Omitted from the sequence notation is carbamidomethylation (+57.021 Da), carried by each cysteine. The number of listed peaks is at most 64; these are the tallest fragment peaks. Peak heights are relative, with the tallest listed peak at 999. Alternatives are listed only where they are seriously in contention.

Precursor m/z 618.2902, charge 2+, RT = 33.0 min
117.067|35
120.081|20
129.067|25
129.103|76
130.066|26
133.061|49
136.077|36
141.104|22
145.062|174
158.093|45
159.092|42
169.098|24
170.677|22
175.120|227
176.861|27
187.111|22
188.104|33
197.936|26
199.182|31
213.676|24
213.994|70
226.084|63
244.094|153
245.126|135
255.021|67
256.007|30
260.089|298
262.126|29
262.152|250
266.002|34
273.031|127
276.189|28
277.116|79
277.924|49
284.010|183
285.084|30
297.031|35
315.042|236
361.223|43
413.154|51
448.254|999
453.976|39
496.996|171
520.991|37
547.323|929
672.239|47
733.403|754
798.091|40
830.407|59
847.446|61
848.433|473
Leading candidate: SGDQN(deam)WVSVSR 70% / SGDQ(deam)NWVSVSR 30%
Source protein: Bromodomain-containing protein 8 (BRD8, Q9H0E9)
Fragment assignments under the best match: y1 +R at 175.120 | y2 +S at 262.152 | y3 +V at 361.223 | y4 +S at 448.254 | y5 +V at 547.323 | y6 +W at 733.403 | y7 +N(deam) at 848.433 | b2 +SG at 145.062 | b3 +D at 260.089 | y1-17 at 158.093 | y2-17 at 245.126 | a2 at 117.067 | VS-18 internal at 169.098 | VS internal at 187.111 | DQ internal at 244.094 | imm. W at 159.092

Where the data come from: The analysed material came from Homo sapiens. Digested with trypsin. Fragment ions were generated by HCD.